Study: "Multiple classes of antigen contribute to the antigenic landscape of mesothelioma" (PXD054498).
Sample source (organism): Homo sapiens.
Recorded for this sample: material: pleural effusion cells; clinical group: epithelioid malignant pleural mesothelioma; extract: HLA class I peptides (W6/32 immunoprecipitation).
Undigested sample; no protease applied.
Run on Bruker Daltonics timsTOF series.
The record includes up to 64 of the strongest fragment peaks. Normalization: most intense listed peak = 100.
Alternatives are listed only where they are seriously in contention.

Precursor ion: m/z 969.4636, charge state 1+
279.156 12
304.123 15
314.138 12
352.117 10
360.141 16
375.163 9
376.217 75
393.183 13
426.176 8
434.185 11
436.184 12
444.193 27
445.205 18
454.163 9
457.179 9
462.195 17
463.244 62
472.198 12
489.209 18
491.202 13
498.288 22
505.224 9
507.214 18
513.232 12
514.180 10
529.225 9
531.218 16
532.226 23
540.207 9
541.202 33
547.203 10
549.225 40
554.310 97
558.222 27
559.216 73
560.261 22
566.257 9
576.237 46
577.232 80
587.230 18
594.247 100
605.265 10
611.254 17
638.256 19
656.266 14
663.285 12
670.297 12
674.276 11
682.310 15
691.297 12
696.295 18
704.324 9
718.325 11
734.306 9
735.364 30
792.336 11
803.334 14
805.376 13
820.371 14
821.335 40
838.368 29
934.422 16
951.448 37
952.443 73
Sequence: FSSANSPFL
Reliability: very high, 99%
Modified residues: none
Chemical formula: C45H64N10O14
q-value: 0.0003
Protein: DNA damage-inducible transcript 4 protein (DDIT4, Q9NX09)
Location: 193-201
Species: Homo sapiens
Observed mass: 968.456 Da
Identified fragments:
* 594.247 = b(6)
* 577.232 = b(6)-NH3
* 376.217 = y(3)
* 952.443 = prec-NH3
* 463.244 = y(4)
* 576.237 = b(6)-H2O
* 821.335 = b(8)-NH3
* 951.448 = prec-H2O
* 735.364 = y(7)
* 838.368 = b(8)
* 560.261 = y(5)-NH3
* 489.209 = b(5)-H2O
* 507.214 = b(5)
* 820.371 = b(8)-H2O
* 393.183 = b(4)
* 805.376 = y(8)-NH3
* 691.297 = b(7)
* 718.325 = y(7)-NH3
* 674.276 = b(7)-NH3
* 566.257 = a(6)
* 375.163 = b(4)-H2O